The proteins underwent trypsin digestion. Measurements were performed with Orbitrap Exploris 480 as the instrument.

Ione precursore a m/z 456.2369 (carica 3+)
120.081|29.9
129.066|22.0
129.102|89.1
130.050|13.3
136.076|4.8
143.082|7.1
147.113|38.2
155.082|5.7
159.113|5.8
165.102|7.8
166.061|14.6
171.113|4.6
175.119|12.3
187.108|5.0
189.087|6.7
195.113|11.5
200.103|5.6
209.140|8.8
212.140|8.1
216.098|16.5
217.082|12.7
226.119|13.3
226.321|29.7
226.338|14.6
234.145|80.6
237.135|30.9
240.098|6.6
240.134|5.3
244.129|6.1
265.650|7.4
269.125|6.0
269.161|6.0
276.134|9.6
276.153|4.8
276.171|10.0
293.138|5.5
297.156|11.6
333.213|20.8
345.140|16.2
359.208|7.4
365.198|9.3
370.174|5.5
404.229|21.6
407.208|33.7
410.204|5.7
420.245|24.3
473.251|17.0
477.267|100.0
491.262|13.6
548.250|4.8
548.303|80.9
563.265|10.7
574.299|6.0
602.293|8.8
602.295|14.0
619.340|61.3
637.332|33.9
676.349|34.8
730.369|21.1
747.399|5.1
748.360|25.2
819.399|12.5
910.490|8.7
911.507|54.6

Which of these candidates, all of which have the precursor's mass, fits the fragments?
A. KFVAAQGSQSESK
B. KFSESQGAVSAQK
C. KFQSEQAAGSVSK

The answer is KFQSEQAAGSVSK, option C. b and y ions matched in the spectrum: 3 for A, 2 for B and 14 for C.

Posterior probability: 99%
Matched peaks:
y(1)	147.113
y(2)	234.145
y(3)	333.213
y(4)	420.245
y(5)	477.267
y(6)	548.303
y(7)	619.340
y(8)	747.399
b(2)	276.171
b(3)	404.229
b(4)	491.262
b(6)	748.360
b(7)	819.399
b(7)++	410.204
y(1)-H2O	129.102
y(6)-H2O++	265.650
y(8)-NH3	730.369
y(8)-H2O++	365.198
b(4)-H2O	473.251
b(5)-H2O	602.293
internal AG	129.066
internal AA	143.082
internal SV-CO	159.113
internal SV	187.108
internal SE-CO	189.087
internal QA	200.103
internal QS	216.098
internal SE	217.082
internal GSV-H2O	226.119
internal GSV	244.129
internal FQ	276.134
internal QSE	345.140
F immonium	120.081